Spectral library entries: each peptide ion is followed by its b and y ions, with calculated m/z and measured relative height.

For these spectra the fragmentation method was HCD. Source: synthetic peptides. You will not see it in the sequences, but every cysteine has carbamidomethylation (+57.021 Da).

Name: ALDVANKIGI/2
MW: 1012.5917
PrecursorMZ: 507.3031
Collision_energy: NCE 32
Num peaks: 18
132.10 12 y1
185.13 55 b2
189.12 20 y2
300.16 100 b3
302.21 3 y3
357.73 2 y7²⁺
399.22 7 b4
413.25 14 b8²⁺
430.30 21 y4
470.26 4 b5
544.35 26 y5
584.30 3 b6
615.38 76 y6
712.40 3 b7
714.45 27 y7
825.48 9 b8
829.48 43 y8
882.50 6 b9

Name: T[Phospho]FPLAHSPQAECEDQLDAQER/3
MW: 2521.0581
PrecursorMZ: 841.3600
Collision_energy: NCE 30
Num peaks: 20
175.12 15 y1
304.16 15 y2
329.09 4 b2
366.19 9 y6²⁺
432.22 18 y3
503.26 51 y4
618.28 100 y5
632.27 8 y10²⁺
731.37 76 y6
844.86 10 y14²⁺
859.43 40 y7
956.91 7 y16²⁺
974.45 48 y8
992.43 6 y17²⁺
1048.97 8 y18²⁺
1097.50 70 y19²⁺
1103.50 27 y9
1171.03 7 y20²⁺
1263.53 29 y10
1392.57 8 y11

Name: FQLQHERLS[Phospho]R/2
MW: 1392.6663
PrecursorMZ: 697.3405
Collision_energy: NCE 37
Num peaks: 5
175.12 16 y1
276.13 100 b2
389.22 14 b3
783.38 6 b6
939.48 9 b7

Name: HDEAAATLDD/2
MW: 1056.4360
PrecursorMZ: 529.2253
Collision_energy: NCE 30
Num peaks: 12
134.04 33 y1
249.07 100 y2
253.09 10 b2
348.65 8 b7²⁺
362.16 11 y3
382.14 9 b3
453.17 22 b4
524.21 55 b5
595.25 97 b6
696.29 82 b7
809.38 23 b8
924.41 8 b9

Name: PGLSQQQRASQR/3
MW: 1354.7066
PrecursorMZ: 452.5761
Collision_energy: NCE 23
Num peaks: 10
155.08 13 b2
175.12 2 y1
268.17 7 b3
355.20 3 b4
373.21 2 y6²⁺
437.24 7 y7²⁺
501.27 12 y8²⁺
544.78 46 y9²⁺
601.32 39 y10²⁺
629.83 100 y11²⁺

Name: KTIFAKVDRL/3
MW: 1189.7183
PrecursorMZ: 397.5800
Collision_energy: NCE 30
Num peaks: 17
230.15 2 b2
251.65 4 y4²⁺
288.20 21 y2
315.70 14 y5²⁺
343.23 3 b3
351.22 14 y6²⁺
403.23 57 y3
424.75 73 y7²⁺
481.30 26 y8²⁺
490.30 4 b4
502.30 100 y4
531.82 53 y9²⁺
561.34 6 b5
630.39 39 y5
689.43 3 b6
701.43 39 y6
848.50 49 y7

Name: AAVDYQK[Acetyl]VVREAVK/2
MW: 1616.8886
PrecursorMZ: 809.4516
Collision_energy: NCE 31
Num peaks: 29
143.08 58 b2
147.11 66 y1
242.15 36 b3
246.18 37 y2
317.22 20 y3
357.18 57 b4
446.26 8 y4
520.24 10 b5
549.84 12 y9²⁺
586.82 28 b10²⁺
602.36 60 y5
631.37 66 y10²⁺
648.30 8 b6
651.35 32 b11²⁺
688.88 48 y11²⁺
701.43 50 y6
738.41 36 y12²⁺
773.93 7 y13²⁺
800.50 51 y7
818.40 21 b7
917.47 15 b8
970.60 100 y8
1016.54 18 b9
1098.66 59 y9
1261.73 36 y10
1301.68 17 b11
1372.72 33 b12
1376.75 73 y11
1471.79 28 b13

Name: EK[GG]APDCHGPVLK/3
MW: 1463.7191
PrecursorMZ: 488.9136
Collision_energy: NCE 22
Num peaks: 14
147.11 19 y1
260.20 5 y2
325.70 7 y6²⁺
372.19 10 b2
405.72 100 y7²⁺
443.22 10 b3
476.70 7 b7²⁺
511.76 39 y9²⁺
513.34 21 y5
547.28 61 y10²⁺
603.27 6 b10²⁺
650.40 9 y6
655.30 14 b5
659.81 17 b11²⁺

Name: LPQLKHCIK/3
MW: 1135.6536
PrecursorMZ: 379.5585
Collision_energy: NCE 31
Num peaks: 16
147.11 54 y1
211.14 4 b2
260.20 19 y2
279.15 13 y4²⁺
339.20 26 b3
343.19 5 y5²⁺
399.74 12 y6²⁺
420.23 60 y3
439.24 20 b7²⁺
463.77 5 y7²⁺
512.29 100 y8²⁺
557.29 94 y4
685.38 51 y5
798.47 66 y6
877.47 13 b7
926.52 21 y7

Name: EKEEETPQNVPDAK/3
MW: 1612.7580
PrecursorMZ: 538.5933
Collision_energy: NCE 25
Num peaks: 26
147.11 2 y1
215.62 2 y4²⁺
218.15 23 y2
258.14 2 b2
265.15 1 y5²⁺
323.14 1 b5²⁺
333.18 2 y3
373.66 2 b6²⁺
387.19 2 b3
422.19 2 b7²⁺
430.23 59 y4
434.73 100 y8²⁺
485.25 8 y9²⁺
486.22 4 b8²⁺
516.23 3 b4
529.30 14 y5
543.24 10 b9²⁺
592.78 8 b10²⁺
643.34 40 y6
645.27 8 b5
746.32 22 b6
771.40 7 y7
843.37 2 b7
868.45 13 y8
971.43 3 b8
1085.47 4 b9

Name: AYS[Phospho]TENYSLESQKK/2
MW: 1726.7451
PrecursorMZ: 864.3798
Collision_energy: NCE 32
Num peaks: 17
147.11 16 y1
235.11 22 b2
275.21 26 y2
402.11 9 b3
403.27 9 y3
490.30 61 y4
548.79 8 y9²⁺
613.31 4 y10²⁺
619.34 42 y5
663.83 18 y11²⁺
732.43 31 y6
819.46 100 y7
982.52 59 y8
1096.56 85 y9
1225.61 37 y10
1326.65 37 y11
1493.65 4 y12

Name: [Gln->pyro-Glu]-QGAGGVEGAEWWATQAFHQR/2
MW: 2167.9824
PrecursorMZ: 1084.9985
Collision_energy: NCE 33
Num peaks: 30
175.12 13 y1
240.10 3 b3
297.12 18 b4
303.18 19 y2
354.14 100 b5
440.24 30 y3
453.21 64 b6
582.25 36 b7
587.30 22 y4
639.27 34 b8
658.34 26 y5
665.83 4 y10²⁺
710.31 19 b9
730.35 3 y11²⁺
765.87 1 y12²⁺
786.40 18 y6
794.38 5 y13²⁺
839.35 11 b10
858.90 4 y14²⁺
887.45 36 y7
958.49 58 y8
965.45 1 y17²⁺
1025.43 8 b11
1144.56 47 y9
1211.51 2 b12
1330.64 32 y10
1459.69 20 y11
1530.72 7 y12
1587.75 22 y13
1716.79 12 y14

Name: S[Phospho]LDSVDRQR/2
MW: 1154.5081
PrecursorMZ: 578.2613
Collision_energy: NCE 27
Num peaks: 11
175.12 9 y1
287.66 3 y4²⁺
303.18 4 y2
337.19 3 y5²⁺
380.71 100 y6²⁺
438.22 37 y7²⁺
459.28 27 y3
483.15 1 b4
494.76 65 y8²⁺
697.24 2 b6
981.40 2 b8